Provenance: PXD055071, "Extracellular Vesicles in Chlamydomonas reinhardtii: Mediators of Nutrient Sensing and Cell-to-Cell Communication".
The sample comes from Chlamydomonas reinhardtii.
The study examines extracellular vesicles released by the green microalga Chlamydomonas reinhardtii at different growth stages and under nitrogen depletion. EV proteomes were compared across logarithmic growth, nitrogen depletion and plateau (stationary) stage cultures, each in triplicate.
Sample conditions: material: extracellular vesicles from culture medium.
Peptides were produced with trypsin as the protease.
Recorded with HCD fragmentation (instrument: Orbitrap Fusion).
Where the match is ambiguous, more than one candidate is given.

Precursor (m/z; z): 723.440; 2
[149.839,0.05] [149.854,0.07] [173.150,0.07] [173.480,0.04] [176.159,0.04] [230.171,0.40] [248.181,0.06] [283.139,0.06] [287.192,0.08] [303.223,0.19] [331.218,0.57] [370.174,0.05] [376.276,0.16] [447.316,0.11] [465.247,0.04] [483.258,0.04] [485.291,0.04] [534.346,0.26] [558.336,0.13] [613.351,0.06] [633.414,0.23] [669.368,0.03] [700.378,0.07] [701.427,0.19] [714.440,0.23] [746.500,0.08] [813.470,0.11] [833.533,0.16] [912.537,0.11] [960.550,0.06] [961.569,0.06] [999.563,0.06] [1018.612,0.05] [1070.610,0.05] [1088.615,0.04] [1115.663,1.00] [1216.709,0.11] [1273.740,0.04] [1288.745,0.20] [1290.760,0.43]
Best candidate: (+229.16)-TPGQSIVSAK(+229.16)
Est. probability: 0.99
Chemical formula: C58[13C]8H114N14[15N]2O19; Matched intensity: 72%; Cleavages seen: 9 of 9; Peptide ends: one end was not made by the enzyme; Order not shown by the fragments: none
Annotation: 1115.663 is y9, 331.218 is b1, 230.171 is intact tag, 534.346 is y3, 633.414 is y4, 714.440 is p-H2O^2, 303.223 is a1, 833.533 is y6, 376.276 is y1, 558.336 is y9^2, 813.470 is b6, 912.537 is b7, 447.316 is y2, 746.500 is y5, 700.378 is b5, 999.563 is b8, 283.139 is internal-PGQ, 613.351 is b4, 1070.610 is b9, 1018.612 is y8, 370.174 is internal-PGQS, 485.291 is b3, 483.258 is internal-PGQSI